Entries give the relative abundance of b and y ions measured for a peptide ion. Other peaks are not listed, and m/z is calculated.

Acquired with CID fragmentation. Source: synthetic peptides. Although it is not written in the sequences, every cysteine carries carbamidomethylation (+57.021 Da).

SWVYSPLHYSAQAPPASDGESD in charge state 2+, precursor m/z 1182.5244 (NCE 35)
mz=522.168 | rel=1 | ann=y5
mz=536.250 | rel=1 | ann=b4
mz=609.200 | rel=4 | ann=y6
mz=777.290 | rel=5 | ann=y8
mz=874.342 | rel=100 | ann=y9
mz=878.428 | rel=1 | ann=b16(2+)
mz=914.903 | rel=2 | ann=y18(2+)
mz=921.944 | rel=2 | ann=b17(2+)
mz=945.380 | rel=18 | ann=y10
mz=970.478 | rel=3 | ann=b8
mz=979.458 | rel=2 | ann=b18(2+)
mz=996.435 | rel=5 | ann=y19(2+)
mz=1045.969 | rel=2 | ann=y20(2+)
mz=1072.490 | rel=2 | ann=b20(2+)
mz=1073.438 | rel=8 | ann=y11
mz=1116.006 | rel=4 | ann=b21(2+)
mz=1133.542 | rel=6 | ann=b9
mz=1139.008 | rel=2 | ann=y21(2+)
mz=1144.475 | rel=3 | ann=y12
mz=1220.573 | rel=4 | ann=b10
mz=1231.507 | rel=1 | ann=y13
mz=1291.611 | rel=4 | ann=b11
mz=1394.571 | rel=1 | ann=y14
mz=1419.669 | rel=17 | ann=b12
mz=1490.706 | rel=73 | ann=b13
mz=1531.630 | rel=1 | ann=y15
mz=1587.759 | rel=3 | ann=b14
mz=1741.766 | rel=3 | ann=y17
mz=1755.849 | rel=5 | ann=b16
mz=1828.798 | rel=3 | ann=y18
mz=1842.881 | rel=1 | ann=b17

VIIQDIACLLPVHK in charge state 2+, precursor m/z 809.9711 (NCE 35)
mz=284.172 | rel=12 | ann=y2
mz=326.244 | rel=6 | ann=b3
mz=383.240 | rel=4 | ann=y3
mz=454.302 | rel=4 | ann=b4
mz=469.268 | rel=5 | ann=y8(2+)
mz=480.293 | rel=100 | ann=y4
mz=525.810 | rel=4 | ann=y9(2+)
mz=569.329 | rel=9 | ann=b5
mz=583.324 | rel=9 | ann=y10(2+)
mz=593.377 | rel=23 | ann=y5
mz=647.353 | rel=18 | ann=y11(2+)
mz=682.413 | rel=17 | ann=b6
mz=703.895 | rel=49 | ann=y12(2+)
mz=706.461 | rel=14 | ann=y6
mz=736.918 | rel=12 | ann=b13(2+)
mz=753.451 | rel=34 | ann=b7
mz=760.437 | rel=23 | ann=y13(2+)
mz=866.492 | rel=29 | ann=y7
mz=913.481 | rel=12 | ann=b8
mz=937.529 | rel=37 | ann=y8
mz=1026.565 | rel=28 | ann=b9
mz=1050.613 | rel=15 | ann=y9
mz=1139.649 | rel=38 | ann=b10
mz=1165.640 | rel=26 | ann=y10
mz=1236.702 | rel=1 | ann=b11
mz=1293.698 | rel=16 | ann=y11
mz=1335.771 | rel=3 | ann=b12
mz=1406.782 | rel=7 | ann=y12
mz=1472.829 | rel=9 | ann=b13

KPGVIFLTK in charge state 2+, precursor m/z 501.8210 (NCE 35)
mz=147.113 | rel=1 | ann=y1
mz=226.155 | rel=11 | ann=b2
mz=248.160 | rel=7 | ann=y2
mz=254.660 | rel=2 | ann=y4(2+)
mz=283.176 | rel=2 | ann=b3
mz=311.202 | rel=1 | ann=y5(2+)
mz=360.736 | rel=1 | ann=y6(2+)
mz=361.245 | rel=3 | ann=y3
mz=382.245 | rel=6 | ann=b4
mz=389.247 | rel=3 | ann=y7(2+)
mz=428.768 | rel=10 | ann=b8(2+)
mz=437.773 | rel=68 | ann=y8(2+)
mz=495.329 | rel=10 | ann=b5
mz=508.313 | rel=3 | ann=y4
mz=621.397 | rel=9 | ann=y5
mz=642.397 | rel=5 | ann=b6
mz=720.465 | rel=4 | ann=y6
mz=755.481 | rel=15 | ann=b7
mz=777.487 | rel=34 | ann=y7
mz=856.529 | rel=22 | ann=b8
mz=874.540 | rel=100 | ann=y8